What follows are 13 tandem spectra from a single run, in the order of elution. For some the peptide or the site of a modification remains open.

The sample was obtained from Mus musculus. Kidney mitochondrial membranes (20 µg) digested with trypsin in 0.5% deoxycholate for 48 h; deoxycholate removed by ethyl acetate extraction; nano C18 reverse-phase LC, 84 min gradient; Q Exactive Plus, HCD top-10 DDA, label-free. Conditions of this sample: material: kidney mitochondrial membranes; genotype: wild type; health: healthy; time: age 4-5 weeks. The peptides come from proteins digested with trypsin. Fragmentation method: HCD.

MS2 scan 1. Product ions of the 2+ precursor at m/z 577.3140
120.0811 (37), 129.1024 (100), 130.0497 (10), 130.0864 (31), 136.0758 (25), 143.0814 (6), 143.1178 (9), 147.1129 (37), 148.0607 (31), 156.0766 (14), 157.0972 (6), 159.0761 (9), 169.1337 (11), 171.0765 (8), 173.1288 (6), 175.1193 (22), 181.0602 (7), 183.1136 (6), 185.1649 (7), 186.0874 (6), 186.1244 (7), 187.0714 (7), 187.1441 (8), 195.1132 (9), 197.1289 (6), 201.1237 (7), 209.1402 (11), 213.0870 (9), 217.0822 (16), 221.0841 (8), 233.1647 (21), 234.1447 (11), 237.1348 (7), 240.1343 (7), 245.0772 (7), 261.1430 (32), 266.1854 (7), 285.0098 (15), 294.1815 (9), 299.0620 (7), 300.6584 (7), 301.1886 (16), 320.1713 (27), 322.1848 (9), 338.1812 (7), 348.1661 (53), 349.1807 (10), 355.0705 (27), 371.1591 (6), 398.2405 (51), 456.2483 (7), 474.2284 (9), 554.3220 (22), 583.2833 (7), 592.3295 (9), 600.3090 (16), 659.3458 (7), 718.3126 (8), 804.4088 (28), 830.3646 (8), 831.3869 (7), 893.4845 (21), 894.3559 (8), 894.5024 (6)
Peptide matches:
  KTQNQPPVLE (65%)
  another sequence or form (35%)
Matched peaks: 261.1430 is y2 | 148.0607 is y1 | 554.3220 is y5 | 893.4845 is b8 | 600.3090 is b5 | 130.0497 is y1-H2O | 349.1807 is b6²⁺ | 583.2833 is b5-NH3 | 300.6584 is b5²⁺

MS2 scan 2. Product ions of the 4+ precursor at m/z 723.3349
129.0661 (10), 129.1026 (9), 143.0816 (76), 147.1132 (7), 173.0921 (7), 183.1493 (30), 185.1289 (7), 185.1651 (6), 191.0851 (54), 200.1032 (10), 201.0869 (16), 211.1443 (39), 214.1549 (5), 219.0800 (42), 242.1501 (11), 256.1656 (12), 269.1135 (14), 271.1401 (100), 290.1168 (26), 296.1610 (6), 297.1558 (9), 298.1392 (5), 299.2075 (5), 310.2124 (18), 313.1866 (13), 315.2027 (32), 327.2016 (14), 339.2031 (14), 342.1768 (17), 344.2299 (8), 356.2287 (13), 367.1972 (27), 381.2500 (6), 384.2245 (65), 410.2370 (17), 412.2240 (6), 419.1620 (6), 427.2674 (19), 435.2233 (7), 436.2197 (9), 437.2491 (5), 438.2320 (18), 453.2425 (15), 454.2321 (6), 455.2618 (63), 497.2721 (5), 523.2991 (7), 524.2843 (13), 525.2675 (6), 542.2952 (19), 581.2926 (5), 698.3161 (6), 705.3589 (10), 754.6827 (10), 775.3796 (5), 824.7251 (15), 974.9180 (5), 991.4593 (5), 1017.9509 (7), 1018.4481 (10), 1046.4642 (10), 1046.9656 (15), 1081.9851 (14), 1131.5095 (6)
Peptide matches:
  SMAEPLVAGPDEKGETSAESEHDAHPAK (90%)
Formula: C120H188N34O47S; Backbone bonds with an ion: 12 of 27; Specificity: one end was not made by the enzyme
Matched peaks: 191.0851 is a2 | 219.0800 is b2 | 315.2027 is y3 | 290.1168 is b3 | 310.2124 is internal PLV | 1046.9656 is y20²⁺ iso1 | 824.7251 is y24³⁺ | 1081.9851 is y21²⁺ | 754.6827 is y22³⁺ | 1046.4642 is y20²⁺ | 1018.4481 is y19²⁺ iso1 | 129.1026 is y1-H2O | 523.2991 is y5 | 147.1132 is y1 | 1017.9509 is y19²⁺ | 381.2500 is internal PLVA | 419.1620 is b4 | 1131.5095 is y22²⁺ | 775.3796 is y7 | 991.4593 is y9 | 298.1392 is internal AEP

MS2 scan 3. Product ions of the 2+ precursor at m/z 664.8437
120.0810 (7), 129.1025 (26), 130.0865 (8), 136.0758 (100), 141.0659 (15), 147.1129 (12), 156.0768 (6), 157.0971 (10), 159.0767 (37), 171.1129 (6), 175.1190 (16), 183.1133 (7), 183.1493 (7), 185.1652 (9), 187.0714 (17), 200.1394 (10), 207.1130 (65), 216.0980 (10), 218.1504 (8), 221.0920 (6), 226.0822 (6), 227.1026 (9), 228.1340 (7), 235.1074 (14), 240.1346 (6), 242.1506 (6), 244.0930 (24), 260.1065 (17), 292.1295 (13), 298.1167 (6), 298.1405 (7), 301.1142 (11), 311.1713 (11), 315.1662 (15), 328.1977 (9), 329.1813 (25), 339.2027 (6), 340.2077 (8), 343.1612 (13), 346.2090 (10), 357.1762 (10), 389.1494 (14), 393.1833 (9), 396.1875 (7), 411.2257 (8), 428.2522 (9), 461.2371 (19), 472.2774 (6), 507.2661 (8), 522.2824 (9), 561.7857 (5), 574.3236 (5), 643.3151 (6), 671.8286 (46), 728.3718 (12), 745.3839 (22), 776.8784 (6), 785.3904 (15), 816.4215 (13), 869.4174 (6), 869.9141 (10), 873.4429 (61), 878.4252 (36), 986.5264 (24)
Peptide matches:
  VGN(+0.98)ALGAGNIDQAK (98%)
Formula: C55H93N17O21; Backbone bonds with an ion: 10 of 13
Matched peaks: 873.4429 is y9 | 129.1025 is a2 | 329.1813 is y3-NH3 | 986.5264 is y10 | 244.0930 is internal GN(+0.98)A | 745.3839 is y7 | 461.2371 is y4 | 315.1662 is a4 | 816.4215 is y8 | 343.1612 is b4 | 147.1129 is y1 | 346.2090 is y3 | 157.0971 is b2 | 357.1762 is internal IDQ | 200.1394 is y2-H2O | 328.1977 is y3-H2O | 130.0865 is y1-NH3 | 218.1504 is y2 | 242.1506 is internal ALG | 574.3236 is y5

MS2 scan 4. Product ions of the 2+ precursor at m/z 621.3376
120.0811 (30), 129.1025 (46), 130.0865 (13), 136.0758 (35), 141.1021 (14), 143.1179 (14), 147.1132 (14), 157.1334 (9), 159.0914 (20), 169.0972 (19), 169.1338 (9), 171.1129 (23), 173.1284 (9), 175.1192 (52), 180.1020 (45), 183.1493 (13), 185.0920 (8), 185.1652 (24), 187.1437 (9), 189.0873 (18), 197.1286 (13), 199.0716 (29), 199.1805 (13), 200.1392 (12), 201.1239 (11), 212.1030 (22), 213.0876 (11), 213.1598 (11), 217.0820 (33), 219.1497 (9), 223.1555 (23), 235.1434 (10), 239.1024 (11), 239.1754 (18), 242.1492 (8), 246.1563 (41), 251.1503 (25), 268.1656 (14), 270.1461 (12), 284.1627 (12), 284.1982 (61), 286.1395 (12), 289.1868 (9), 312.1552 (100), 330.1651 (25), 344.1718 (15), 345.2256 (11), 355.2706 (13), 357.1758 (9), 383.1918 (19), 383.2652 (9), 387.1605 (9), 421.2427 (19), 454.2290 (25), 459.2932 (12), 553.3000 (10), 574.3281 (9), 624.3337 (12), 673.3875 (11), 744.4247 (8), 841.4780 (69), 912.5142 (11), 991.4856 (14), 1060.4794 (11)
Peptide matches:
  DTLAPAVDAVAAK (99%)
Formula: C54H92N14O19; Backbone bonds with an ion: 8 of 12; Specificity: one end was not made by the enzyme
Matched peaks: 312.1552 is b3-H2O | 841.4780 is y9 | 129.1025 is y1-H2O | 217.0820 is b2 | 199.0716 is b2-H2O | 330.1651 is b3 | 454.2290 is internal PAVDA | 421.2427 is y9²⁺ | 383.1918 is b4-H2O | 189.0873 is a2 | 147.1132 is y1 | 268.1656 is internal PAV | 130.0865 is y1-NH3 | 459.2932 is y5 | 200.1392 is y2-H2O | 286.1395 is internal AVD | 912.5142 is y10 | 201.1239 is y2-NH3 | 673.3875 is y7 | 553.3000 is internal PAVDAV | 289.1868 is y3 | 357.1758 is internal AVDA | 744.4247 is y8 | 242.1492 is internal AVA

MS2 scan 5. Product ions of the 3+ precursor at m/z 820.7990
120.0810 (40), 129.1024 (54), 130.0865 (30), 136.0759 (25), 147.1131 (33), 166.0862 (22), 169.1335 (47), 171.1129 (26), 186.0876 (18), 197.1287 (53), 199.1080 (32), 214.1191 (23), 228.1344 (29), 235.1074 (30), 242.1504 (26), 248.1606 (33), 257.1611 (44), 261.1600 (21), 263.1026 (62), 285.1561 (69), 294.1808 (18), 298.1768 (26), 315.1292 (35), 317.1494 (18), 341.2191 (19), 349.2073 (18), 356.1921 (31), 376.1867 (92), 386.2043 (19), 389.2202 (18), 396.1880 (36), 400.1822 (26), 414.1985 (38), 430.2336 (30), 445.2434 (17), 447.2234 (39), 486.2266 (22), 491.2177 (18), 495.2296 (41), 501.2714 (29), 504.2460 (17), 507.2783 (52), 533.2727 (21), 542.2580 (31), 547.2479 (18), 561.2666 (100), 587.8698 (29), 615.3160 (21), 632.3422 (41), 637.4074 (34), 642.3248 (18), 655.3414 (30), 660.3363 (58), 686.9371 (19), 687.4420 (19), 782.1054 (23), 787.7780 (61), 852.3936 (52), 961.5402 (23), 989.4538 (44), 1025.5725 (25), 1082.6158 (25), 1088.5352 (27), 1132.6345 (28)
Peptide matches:
  VPTLQVLRPGLVVVHTEDGTTTK (99%)
Formula: C109H186N30O34; Backbone bonds with an ion: 14 of 22; Specificity: one end was not made by the enzyme
Matched peaks: 787.7780 is y22³⁺ | 129.1024 is y1-H2O | 197.1287 is b2 | 852.3936 is y8 | 507.2783 is y5 | 169.1335 is a2 | 989.4538 is y9 | 495.2296 is y9²⁺ | 637.4074 is b12²⁺ | 147.1131 is y1 | 248.1606 is y2 | 130.0865 is y1-NH3 | 587.8698 is b11²⁺ | 1132.6345 is y21²⁺ | 298.1768 is b3 | 1025.5725 is y19²⁺ | 961.5402 is y18²⁺ | 486.2266 is y9-H2O²⁺ | 687.4420 is b13²⁺ iso1 | 686.9371 is b13²⁺ | 341.2191 is internal LQV | 349.2073 is y3

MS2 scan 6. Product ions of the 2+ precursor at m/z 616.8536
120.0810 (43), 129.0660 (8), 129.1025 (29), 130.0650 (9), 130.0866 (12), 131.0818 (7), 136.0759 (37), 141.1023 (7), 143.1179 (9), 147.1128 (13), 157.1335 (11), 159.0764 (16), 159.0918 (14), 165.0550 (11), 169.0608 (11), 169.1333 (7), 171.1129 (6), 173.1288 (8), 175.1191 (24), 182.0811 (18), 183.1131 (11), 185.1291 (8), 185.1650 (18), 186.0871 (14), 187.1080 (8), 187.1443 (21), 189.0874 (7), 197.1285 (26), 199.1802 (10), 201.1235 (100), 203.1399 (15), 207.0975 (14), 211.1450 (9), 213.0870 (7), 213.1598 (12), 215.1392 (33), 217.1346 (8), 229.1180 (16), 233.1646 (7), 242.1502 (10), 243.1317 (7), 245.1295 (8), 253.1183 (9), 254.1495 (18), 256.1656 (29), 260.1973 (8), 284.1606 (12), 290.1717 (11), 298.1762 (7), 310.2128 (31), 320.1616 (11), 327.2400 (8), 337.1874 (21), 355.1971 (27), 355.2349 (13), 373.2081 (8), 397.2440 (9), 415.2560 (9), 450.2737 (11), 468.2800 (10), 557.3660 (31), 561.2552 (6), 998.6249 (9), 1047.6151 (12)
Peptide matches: no confident match

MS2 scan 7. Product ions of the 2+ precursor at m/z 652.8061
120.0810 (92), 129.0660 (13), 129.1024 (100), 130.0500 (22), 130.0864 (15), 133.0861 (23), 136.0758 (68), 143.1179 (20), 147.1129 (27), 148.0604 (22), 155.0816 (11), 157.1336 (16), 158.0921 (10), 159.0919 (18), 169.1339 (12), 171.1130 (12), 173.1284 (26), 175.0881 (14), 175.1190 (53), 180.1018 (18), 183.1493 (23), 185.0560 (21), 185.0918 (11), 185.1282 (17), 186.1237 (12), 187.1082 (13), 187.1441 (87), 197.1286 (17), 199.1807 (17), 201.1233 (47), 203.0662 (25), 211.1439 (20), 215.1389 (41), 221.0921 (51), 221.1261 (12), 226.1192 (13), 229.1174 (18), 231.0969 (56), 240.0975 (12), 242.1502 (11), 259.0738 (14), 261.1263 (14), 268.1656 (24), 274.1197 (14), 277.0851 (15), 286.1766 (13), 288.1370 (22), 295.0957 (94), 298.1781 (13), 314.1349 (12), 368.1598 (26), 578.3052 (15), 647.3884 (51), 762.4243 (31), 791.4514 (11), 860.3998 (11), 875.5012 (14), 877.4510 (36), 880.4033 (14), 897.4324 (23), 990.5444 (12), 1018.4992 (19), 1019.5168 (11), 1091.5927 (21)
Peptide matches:
  IGPSEVENALM(+15.99)E (80%)
  another sequence or form (20%)
Matched peaks: 295.0957 is y2 | 231.0969 is y2-CH4SO | 268.1656 is b3 | 897.4324 is b9 | 130.0500 is y1-H2O | 148.0604 is y1 | 143.1179 is a2 | 277.0851 is y2-H2O | 880.4033 is b9-NH3 | 171.1130 is b2

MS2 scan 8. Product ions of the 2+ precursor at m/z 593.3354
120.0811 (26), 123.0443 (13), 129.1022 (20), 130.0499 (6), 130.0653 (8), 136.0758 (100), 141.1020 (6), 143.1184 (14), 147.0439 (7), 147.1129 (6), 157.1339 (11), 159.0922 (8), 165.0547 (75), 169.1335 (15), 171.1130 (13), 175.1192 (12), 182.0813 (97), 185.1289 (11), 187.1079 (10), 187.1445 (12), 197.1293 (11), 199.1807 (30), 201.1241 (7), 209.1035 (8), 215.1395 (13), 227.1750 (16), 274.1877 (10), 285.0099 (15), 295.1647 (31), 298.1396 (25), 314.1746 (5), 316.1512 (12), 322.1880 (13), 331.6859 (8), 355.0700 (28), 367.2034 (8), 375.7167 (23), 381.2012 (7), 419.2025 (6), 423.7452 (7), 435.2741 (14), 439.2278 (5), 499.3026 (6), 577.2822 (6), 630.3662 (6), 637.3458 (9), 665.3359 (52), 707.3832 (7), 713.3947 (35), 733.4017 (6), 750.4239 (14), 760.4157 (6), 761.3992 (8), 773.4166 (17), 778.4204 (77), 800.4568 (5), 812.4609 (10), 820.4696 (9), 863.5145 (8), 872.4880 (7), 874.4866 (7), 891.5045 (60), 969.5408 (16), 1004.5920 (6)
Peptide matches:
  AGNTIHAILLY (70%)
  another sequence or form (30%)
Matched peaks: 136.0758 is Y immonium | 182.0813 is y1 | 778.4204 is b8 | 891.5045 is b9 | 665.3359 is b7 | 295.1647 is y2 | 199.1807 is internal IL-CO | 227.1750 is internal IL | 435.2741 is internal IHAI | 750.4239 is a8 | 215.1395 is internal TI | 322.1880 is internal IHA | 187.1445 is internal TI-CO | 157.1339 is internal AI-CO | 185.1289 is internal AI | 197.1293 is internal TI-H2O | 637.3458 is a7 | 209.1035 is internal HA | 863.5145 is a9 | 761.3992 is b8-NH3 | 381.2012 is b8-NH3²⁺ | 760.4157 is b8-H2O | 1004.5920 is b10 | 439.2278 is b5-H2O

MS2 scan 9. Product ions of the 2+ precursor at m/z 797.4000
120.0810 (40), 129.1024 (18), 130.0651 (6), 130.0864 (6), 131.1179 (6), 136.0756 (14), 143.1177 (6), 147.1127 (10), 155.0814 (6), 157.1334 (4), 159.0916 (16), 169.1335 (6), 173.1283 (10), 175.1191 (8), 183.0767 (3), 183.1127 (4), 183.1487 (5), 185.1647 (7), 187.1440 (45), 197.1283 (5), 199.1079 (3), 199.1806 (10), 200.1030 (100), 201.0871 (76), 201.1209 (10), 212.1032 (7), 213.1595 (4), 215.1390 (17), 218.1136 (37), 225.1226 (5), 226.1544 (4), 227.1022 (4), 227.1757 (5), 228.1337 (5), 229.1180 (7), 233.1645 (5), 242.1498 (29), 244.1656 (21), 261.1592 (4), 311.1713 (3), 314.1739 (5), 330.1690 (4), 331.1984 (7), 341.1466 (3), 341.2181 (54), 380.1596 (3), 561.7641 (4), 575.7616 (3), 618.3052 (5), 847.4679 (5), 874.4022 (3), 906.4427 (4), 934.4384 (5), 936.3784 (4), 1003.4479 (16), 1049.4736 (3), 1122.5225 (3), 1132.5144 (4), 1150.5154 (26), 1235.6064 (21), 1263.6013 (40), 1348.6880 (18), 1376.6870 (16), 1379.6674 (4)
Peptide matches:
  TLDSWRDEFLIQA (99%)
Formula: C72H108N18O23; Backbone bonds with an ion: 7 of 12; Specificity: one end was not made by the enzyme
Matched peaks: 200.1030 is y2-H2O | 201.0871 is y2-NH3 | 187.1440 is a2 | 1263.6013 is b10 | 120.0810 is F immonium | 218.1136 is y2 | 242.1498 is internal IQ | 1150.5154 is b9 | 1235.6064 is a10 | 1348.6880 is a11 | 215.1390 is b2 | 1376.6870 is b11 | 1003.4479 is b8 | 159.0916 is W immonium | 199.1806 is internal LI-CO | 331.1984 is y3 | 229.1180 is internal LD | 314.1739 is y3-NH3 | 233.1645 is internal FL-CO | 197.1283 is b2-H2O | 227.1757 is internal LI | 330.1690 is b3 | 1379.6674 is y11 | 261.1592 is internal FL | 1132.5144 is b9-H2O | 1122.5225 is a9 | 874.4022 is b7 | 575.7616 is b9²⁺

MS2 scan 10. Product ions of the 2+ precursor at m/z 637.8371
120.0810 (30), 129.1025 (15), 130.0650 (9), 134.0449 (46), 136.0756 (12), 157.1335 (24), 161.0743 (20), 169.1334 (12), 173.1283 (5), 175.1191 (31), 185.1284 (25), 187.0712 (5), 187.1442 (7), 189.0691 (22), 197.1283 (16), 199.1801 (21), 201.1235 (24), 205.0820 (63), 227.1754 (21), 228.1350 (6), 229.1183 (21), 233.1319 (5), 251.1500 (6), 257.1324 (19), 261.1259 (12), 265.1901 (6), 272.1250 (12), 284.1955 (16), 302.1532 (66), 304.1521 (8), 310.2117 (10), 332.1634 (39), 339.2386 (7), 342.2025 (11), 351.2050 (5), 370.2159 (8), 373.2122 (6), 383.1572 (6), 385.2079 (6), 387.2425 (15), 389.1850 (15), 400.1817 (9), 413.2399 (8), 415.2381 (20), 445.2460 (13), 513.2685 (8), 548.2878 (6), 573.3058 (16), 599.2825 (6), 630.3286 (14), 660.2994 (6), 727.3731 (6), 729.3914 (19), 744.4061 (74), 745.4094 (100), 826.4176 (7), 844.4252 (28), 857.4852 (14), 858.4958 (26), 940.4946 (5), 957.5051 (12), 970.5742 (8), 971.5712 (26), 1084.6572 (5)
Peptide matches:
  ALM(+15.99)LQGVDLLAD (99%)
Formula: C55H95N13O19S; Backbone bonds with an ion: 10 of 11; Specificity: one end was not made by the enzyme
Matched peaks: 205.0820 is y2 | 134.0449 is y1 | 332.1634 is b3 | 844.4252 is b8 | 185.1284 is b2 | 157.1335 is a2 | 729.3914 is b7 | 573.3058 is b5 | 389.1850 is internal M(+15.99)LQ | 630.3286 is b6 | 445.2460 is b4 | 272.1250 is internal GVD | 957.5051 is b9 | 342.2025 is internal DLL | 400.1817 is internal QGVD | 413.2399 is y4-H2O | 826.4176 is b8-H2O | 385.2079 is internal GVDL | 187.0712 is y2-H2O

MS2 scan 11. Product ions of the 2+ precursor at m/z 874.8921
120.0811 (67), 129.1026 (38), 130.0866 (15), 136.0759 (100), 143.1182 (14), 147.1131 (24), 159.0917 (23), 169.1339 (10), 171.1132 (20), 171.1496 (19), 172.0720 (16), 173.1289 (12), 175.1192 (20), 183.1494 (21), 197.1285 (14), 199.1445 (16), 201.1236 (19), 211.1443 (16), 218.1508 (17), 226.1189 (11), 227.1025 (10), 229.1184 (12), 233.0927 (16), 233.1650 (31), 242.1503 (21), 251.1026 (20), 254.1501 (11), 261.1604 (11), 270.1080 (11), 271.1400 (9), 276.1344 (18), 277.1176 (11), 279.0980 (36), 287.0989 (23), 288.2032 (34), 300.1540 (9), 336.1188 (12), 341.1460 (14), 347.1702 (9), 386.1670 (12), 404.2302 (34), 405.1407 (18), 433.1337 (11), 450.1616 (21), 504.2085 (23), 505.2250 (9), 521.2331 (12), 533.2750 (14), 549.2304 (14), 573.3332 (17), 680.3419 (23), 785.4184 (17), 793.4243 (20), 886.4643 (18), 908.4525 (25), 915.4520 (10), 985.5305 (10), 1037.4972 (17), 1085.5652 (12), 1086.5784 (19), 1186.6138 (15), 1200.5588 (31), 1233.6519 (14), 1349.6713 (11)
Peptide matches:
  YDGNVYEN(+0.98)LFEWAK (99%)
Formula: C82H109N17O26; Backbone bonds with an ion: 12 of 13
Matched peaks: 136.0759 is Y immonium | 120.0811 is F immonium | 129.1026 is y1-H2O | 279.0980 is b2 | 404.2302 is y3 | 233.1650 is internal LF-CO | 1200.5588 is y9 | 908.4525 is y7 | 147.1131 is y1 | 287.0989 is internal DGN | 159.0917 is W immonium | 680.3419 is y5 | 450.1616 is b4 | 251.1026 is a2 | 793.4243 is y6 | 201.1236 is y2-NH3 | 1037.4972 is y8 | 218.1508 is y2 | 172.0720 is internal GN | 130.0866 is y1-NH3 | 549.2304 is b5 | 533.2750 is y4 | 386.1670 is internal DGNV | 336.1188 is b3 | 229.1184 is internal N(+0.98)L | 521.2331 is a5 | 433.1337 is b4-NH3 | 277.1176 is internal FE | 261.1604 is internal LF | 271.1400 is internal GNV

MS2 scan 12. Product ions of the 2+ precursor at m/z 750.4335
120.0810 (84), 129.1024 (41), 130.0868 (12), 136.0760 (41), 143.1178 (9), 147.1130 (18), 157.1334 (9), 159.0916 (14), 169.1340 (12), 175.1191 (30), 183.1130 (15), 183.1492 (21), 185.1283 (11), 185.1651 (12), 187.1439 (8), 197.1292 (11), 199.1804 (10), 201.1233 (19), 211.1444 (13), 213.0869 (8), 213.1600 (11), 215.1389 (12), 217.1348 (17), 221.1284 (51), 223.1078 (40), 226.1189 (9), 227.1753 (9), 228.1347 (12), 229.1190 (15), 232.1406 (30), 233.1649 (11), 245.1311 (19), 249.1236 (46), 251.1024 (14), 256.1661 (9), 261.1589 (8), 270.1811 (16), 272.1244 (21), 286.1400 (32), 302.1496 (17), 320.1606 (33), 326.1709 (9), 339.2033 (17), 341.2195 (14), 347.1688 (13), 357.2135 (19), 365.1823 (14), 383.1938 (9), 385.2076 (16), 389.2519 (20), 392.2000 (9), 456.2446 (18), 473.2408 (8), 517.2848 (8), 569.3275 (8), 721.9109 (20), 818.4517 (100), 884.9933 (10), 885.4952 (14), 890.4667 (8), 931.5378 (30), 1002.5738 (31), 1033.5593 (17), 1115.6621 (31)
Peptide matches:
  LDGVLALPSIAGAFR (99%)
Formula: C69H114N18O19; Backbone bonds with an ion: 7 of 14; Specificity: one end was not made by the enzyme
Matched peaks: 818.4517 is y8 | 120.0810 is F immonium | 286.1400 is b3 | 1002.5738 is y10 | 1115.6621 is y11 | 175.1191 is y1 | 931.5378 is y9 | 272.1244 is internal DGV | 201.1233 is a2 | 357.2135 is a4 | 270.1811 is internal GVL | 385.2076 is b4 | 229.1190 is b2 | 341.2195 is internal GVLA | 347.1688 is internal AGAF | 569.3275 is b6

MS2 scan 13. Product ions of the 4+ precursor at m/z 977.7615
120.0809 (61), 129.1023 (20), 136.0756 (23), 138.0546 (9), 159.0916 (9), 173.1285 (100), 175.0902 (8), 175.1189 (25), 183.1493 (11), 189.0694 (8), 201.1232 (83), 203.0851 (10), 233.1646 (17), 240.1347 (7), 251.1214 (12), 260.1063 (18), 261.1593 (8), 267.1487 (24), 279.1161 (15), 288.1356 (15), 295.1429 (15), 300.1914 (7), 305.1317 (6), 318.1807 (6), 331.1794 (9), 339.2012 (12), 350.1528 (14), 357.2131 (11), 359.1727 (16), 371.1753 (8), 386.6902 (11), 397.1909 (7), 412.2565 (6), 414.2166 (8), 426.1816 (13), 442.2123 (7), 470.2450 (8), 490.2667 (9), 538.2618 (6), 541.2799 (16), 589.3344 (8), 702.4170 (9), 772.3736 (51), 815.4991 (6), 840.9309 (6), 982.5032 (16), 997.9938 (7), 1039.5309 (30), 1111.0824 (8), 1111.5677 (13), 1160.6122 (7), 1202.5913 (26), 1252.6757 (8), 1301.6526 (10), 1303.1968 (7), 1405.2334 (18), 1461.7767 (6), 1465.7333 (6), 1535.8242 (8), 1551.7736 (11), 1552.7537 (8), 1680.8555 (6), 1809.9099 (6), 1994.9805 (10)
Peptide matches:
  TVVGMAMFFIGFTALVLIWEKSYVYGPIPHTFDR picked at isotope +2 (99%)
Formula: C189H277N41O45S2; Backbone bonds with an ion: 18 of 33
Matched peaks: 173.1285 is a2 | 201.1232 is b2 | 120.0809 is F immonium | 772.3736 is y6 | 1039.5309 is y9 | 1202.5913 is y10 | 175.1189 is y1 | 267.1487 is internal FF-CO | 136.0756 is Y immonium | 1405.2334 is y24²⁺ | 260.1063 is internal GMA | 233.1646 is internal FI-CO | 541.2799 is b6-H2O | 359.1727 is internal VGMA | 982.5032 is y8 | 288.1356 is internal VGM | 295.1429 is internal FF | 279.1161 is internal MF | 350.1528 is internal AMF | 426.1816 is internal MFF | 251.1214 is internal MF-CO | 339.2012 is b4-H2O | 357.2131 is b4 | 1551.7736 is y13 | 386.6902 is y6²⁺ | 1301.6526 is b12 | 203.0851 is internal MA | 1994.9805 is y16 | 159.0916 is W immonium | 1252.6757 is y21²⁺ | 261.1593 is internal FI | 1111.0824 is y18²⁺ | 175.0902 is internal MA-CO | 189.0694 is internal GM | 470.2450 is b5-H2O | 1160.6122 is y19²⁺ | 300.1914 is b3 | 997.9938 is y16²⁺ | 1303.1968 is b23²⁺ | 538.2618 is y4 | 1461.7767 is y25²⁺ | 318.1807 is internal FIG